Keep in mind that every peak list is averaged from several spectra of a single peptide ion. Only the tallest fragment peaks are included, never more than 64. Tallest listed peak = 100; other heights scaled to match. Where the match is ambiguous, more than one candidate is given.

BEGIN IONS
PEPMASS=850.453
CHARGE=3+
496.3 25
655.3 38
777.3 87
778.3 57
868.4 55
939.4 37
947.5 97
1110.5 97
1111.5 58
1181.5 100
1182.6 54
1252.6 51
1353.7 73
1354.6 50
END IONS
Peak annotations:
* 777.3 = y7
* 947.5 = y9 +AV
* 1110.5 = y10 +Y
* 1181.5 = y11 +A
* 1252.6 = y12 +A
* 1353.7 = y13 +T
* 655.3 = b7
* 868.4 = b10 +AAA
* 939.4 = b11 +A
* 496.3 = b5-NH3
* 1111.5 = y10 iso1
* 1182.6 = y11 iso1
* 1354.6 = y13 iso1
Potential peptides:
#1 LLQSAAAAAAAASVTAAYAVITATDEK (confidence 0.90)
Modifications: none; Explained intensity: 93%; Residues the ladder does not order: L1-A7, A12-V14, A19-V20, I21-K27

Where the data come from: Organism of origin: Zea mays. Fragmentation = HCD. Fragment m/z values are accurate only to about 0.5.